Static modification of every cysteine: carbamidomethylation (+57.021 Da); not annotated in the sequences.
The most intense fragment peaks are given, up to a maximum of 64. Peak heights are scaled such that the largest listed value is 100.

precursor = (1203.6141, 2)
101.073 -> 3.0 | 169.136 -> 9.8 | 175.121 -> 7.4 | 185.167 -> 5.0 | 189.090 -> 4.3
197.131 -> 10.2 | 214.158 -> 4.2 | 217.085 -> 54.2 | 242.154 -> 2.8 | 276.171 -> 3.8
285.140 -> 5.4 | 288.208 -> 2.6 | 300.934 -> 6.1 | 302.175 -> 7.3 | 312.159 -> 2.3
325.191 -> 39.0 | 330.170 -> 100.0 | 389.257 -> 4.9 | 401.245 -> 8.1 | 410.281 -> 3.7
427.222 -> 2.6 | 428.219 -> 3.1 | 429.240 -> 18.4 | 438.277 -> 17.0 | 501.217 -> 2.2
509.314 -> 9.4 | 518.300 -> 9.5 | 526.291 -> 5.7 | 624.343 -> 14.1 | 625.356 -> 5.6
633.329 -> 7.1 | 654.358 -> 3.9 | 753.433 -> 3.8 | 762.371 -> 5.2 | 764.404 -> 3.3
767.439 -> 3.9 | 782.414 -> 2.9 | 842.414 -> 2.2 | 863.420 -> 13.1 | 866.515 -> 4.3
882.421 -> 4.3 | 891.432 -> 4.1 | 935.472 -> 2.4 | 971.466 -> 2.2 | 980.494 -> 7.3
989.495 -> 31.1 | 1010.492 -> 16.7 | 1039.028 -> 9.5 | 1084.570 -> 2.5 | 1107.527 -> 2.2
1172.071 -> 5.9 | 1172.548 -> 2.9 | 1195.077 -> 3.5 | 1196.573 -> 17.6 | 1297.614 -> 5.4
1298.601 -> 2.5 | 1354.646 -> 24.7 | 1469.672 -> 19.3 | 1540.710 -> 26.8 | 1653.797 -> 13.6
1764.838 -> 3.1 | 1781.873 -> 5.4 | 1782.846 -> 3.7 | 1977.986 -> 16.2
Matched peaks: 101.073 = imm(Q); 169.136 = int VP-28; 175.121 = y1; 189.090 = a2; 197.131 = int VP; 214.158 = int QL-28; 217.085 = b2; 242.154 = int QL; 288.208 = y2; 302.175 = a3; 312.159 = b3-18; 325.191 = int PVQ; 330.170 = b3; 389.257 = y3; 401.245 = a4; 428.219 = int QLAD; 429.240 = b4; 438.277 = int PVQL; 509.314 = int PVQLA; 518.300 = y4; 526.291 = b5; 624.343 = int PVQLAD; 633.329 = y5; 762.371 = y6; 863.420 = y7; 866.515 = b8; 882.421 = y15-18(2+); 891.432 = y15(2+); 980.494 = y17-18(2+); 989.495 = y17(2+); 1010.492 = y8; 1039.028 = y18(2+); 1196.573 = y9; 1297.614 = y10; 1354.646 = y11; 1469.672 = y12; 1540.710 = y13; 1653.797 = y14; 1764.838 = y15-17; 1977.986 = y17
Sequence: SEIVPVQLADGTWFTEDETIR, probability 99%
Mods: none | Formula: C107H164N26O37 | Calculated mass: 2405.1751 Da | Mass error: +16.0 ppm | Explained intensity: 87% | Cleavages seen: 19 of 20 | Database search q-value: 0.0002 | Order taken from the database: S1-E2

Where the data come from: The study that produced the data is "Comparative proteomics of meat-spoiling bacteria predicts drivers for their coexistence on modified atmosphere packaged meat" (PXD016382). The sample: material: bacterial cells; medium: meat simulation medium; time: exponential growth phase. Enzyme: trypsin. Fragmentation was carried out by HCD, with Q Exactive HF-X as the instrument.